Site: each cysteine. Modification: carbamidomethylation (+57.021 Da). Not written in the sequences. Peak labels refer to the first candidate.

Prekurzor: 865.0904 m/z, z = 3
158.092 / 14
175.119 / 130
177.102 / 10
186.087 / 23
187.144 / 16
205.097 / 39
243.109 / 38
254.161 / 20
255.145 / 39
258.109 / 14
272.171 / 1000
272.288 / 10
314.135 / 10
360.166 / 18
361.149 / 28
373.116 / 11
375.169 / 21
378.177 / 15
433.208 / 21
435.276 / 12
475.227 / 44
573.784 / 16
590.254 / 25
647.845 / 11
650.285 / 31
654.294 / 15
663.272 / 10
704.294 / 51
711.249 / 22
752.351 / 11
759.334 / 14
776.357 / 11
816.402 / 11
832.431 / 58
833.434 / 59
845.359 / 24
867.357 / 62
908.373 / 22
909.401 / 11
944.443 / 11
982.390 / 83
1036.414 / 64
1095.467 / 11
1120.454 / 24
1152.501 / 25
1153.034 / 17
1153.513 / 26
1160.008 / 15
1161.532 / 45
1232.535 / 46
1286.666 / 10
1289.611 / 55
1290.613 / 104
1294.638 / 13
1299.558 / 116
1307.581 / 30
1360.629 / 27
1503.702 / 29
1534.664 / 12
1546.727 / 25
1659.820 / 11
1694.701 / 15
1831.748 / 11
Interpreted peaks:
* 158.092 = a2+
* 175.119 = y1+
* 186.087 = b2+
* 243.109 = b3+
* 254.161 = y2-H2O+
* 255.145 = y2-NH3+
* 258.109 = int. EQ
* 272.171 = y2+
* 314.135 = y5-NH3++
* 373.116 = int. CPD
* 654.294 = y11++
* 663.272 = b6+
* 752.351 = y13++
* 759.334 = b7-NH3+
* 776.357 = b7+
* 816.402 = y14++
* 845.359 = y7+
* 944.443 = b9-H2O+
* 1153.034 = b21-NH3++
* 1161.532 = b21++
* 1286.666 = b12+
* 1307.581 = y11+
* 1503.702 = y13+
ID: ANGYEQLSVKPVPLDHSNCPDPR
Chance of being right: 90%
Modified residues: only the fixed ones; Formula: C111H173N33O37S; Theoretical neutral mass: 2592.2391 Da; Error: +4.0 ppm; Bonds covered: 10 of 22; From protein: Vitamin B12-dependent ribonucleotide reductase (nrdJ, Q5LRJ1); Taxon: Ruegeria pomeroyi; Order not shown by the fragments: A1-N2, Y4-Q6, S8-V9, P11-V12, P13-H16, S17-D21

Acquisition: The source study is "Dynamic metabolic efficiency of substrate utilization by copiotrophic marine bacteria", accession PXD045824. Species listed for the study: Alteromonas macleodii and Ruegeria pomeroyi DSS-3. The sample was digested using trypsin. Data acquired on Orbitrap Fusion.